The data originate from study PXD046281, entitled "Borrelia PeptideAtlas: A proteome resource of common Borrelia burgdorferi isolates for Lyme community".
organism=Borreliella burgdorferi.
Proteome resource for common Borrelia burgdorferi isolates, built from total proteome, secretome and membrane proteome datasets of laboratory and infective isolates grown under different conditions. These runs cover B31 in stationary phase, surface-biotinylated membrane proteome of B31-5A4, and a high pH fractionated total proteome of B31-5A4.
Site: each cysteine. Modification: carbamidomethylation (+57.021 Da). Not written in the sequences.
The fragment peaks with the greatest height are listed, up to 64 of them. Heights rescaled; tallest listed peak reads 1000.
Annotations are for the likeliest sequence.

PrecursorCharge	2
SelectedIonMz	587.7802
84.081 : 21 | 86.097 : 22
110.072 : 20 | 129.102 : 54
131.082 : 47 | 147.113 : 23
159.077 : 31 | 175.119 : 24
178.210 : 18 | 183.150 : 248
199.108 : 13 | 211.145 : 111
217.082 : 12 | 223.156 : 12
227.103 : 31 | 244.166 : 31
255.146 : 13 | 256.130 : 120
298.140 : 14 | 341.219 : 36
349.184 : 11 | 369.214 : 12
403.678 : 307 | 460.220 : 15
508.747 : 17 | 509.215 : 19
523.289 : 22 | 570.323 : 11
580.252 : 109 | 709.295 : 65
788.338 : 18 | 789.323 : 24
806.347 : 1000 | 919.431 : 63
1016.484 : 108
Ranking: unassigned